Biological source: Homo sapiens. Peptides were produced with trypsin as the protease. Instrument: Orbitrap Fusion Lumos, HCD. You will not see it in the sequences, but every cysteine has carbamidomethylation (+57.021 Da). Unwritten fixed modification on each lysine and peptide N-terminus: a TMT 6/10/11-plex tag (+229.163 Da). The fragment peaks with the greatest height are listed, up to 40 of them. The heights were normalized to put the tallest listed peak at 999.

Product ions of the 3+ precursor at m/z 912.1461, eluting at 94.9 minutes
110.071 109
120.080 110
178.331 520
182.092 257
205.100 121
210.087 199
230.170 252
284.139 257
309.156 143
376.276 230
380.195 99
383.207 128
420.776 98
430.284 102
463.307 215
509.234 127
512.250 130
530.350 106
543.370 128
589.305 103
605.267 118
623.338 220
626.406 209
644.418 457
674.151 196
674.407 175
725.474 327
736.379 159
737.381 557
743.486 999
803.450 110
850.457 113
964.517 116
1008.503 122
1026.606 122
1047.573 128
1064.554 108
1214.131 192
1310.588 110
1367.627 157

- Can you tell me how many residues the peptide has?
  Number of residues: 20.

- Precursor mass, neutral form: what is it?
  Applying (m/z − 1.00728) × 3 yields 2733.416 Da.

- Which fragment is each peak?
  376.276,y1
463.307,y2
623.338,y3
737.381,y4
850.457,y5
964.517,y6
1310.588,y9
1367.627,y10
430.284,b2
543.370,b3
644.418,b4
743.486,b5
1026.606,b7
626.406,b4-H2O
725.474,b5-H2O
284.139,int(PW)
383.207,int(VPW)
512.250,int(PWVE)
230.170,cleaved tag

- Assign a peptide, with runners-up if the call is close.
  SILTVPWVELGGECNINCSK
Conf.: very high
Other candidates: none

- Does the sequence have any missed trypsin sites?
  It has none.

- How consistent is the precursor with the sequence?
  The m/z calculates to 912.1485, so the error is -2.6 ppm.